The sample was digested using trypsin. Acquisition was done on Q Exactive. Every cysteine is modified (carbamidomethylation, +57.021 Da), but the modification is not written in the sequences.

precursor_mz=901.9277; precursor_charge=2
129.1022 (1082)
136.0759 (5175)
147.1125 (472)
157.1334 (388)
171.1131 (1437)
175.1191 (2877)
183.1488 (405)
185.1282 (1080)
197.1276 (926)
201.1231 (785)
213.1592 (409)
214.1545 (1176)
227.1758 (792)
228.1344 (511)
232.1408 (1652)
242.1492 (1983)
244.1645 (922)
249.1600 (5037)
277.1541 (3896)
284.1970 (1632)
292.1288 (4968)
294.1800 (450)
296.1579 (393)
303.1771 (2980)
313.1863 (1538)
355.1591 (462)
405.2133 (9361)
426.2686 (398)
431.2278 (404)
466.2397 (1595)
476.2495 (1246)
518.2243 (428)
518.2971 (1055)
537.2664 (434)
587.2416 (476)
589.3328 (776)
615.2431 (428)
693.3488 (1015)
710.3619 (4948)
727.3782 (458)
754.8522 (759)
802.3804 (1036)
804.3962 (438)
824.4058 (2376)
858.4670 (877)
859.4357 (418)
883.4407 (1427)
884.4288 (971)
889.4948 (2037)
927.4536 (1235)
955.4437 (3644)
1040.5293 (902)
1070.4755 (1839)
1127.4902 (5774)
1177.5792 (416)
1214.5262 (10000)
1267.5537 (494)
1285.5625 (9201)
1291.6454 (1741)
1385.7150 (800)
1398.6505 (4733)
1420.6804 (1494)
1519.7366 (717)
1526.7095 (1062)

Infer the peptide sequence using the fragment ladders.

The neutral mass is 1801.841 Da for the 2+ precursor at m/z 901.9277.

Beginning at water plus a proton (19.018), read the y ions from the C-terminus:
y1 175.1191: +156.1013 = R
y2 232.1408: +57.0217 = G
y3 303.1771: +71.0363 = A
y4 466.2397: +163.0626 = Y
y6 710.3619: +244.1222 = perhaps F + P, or L/I + M (order unknown)
y7 824.4058: +114.0439 = N
y8 955.4437: +131.0379 = M
y9 1070.4755: +115.0318 = D
y10 1127.4902: +57.0147 = G
y11 1214.5262: +87.0360 = S
y12 1285.5625: +71.0363 = A
y13 1398.6505: +113.0880 = L/I
y14 1526.7095: +128.0590 = Q
From the last y ion up to MH+: 276.14 = perhaps L/I + Y (order unknown)

b series, read from the N-terminus, beginning at a proton (1.007):
b2 277.1541: +276.1468 = perhaps L/I + Y (order unknown)
b3 405.2133: +128.0592 = Q
b4 518.2971: +113.0838 = L/I
b5 589.3328: +71.0357 = A

Together the steps give [276.1468 Da]QLASGDMN[244.1222 Da]YAGR, with each open stretch written as its mass. Mass does not tell L from I, so L stands for either.

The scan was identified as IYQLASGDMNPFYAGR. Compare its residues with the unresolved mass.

IY accounts for the 276.1468 gap (calc. 276.147).
PF accounts for the 244.1222 gap (calc. 244.121).
Calculated mass 1801.846 Da; observed 1801.841 Da.

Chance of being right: 99%
Ion assignments: {"1214.5262": "y11", "405.2133": "b3", "1285.5625": "y12", "1127.4902": "y10", "136.0759": "Y immonium", "249.1600": "a2", "292.1288": "internal YQ", "710.3619": "y6", "1398.6505": "y13", "277.1541": "b2", "955.4437": "y8", "303.1771": "y3", "175.1191": "y1", "824.4058": "y7", "242.1492": "internal QL", "1070.4755": "y9", "232.1408": "y2", "466.2397": "y4", "313.1863": "internal QLA", "476.2495": "internal YQLA", "214.1545": "internal QL-CO", "185.1282": "internal LA", "1526.7095": "y14", "518.2971": "b4", "589.3328": "b5", "754.8522": "y14-H2O++", "1267.5537": "y12-H2O", "157.1334": "internal LA-CO"}
Apparently also in the isolation window: VALVEGGHIAEFYLER (2+, m/z 901.98): b2 171.1131, b3 284.1970, y5 727.3782, y7 927.4536, y11 1291.6454, y12 1420.6804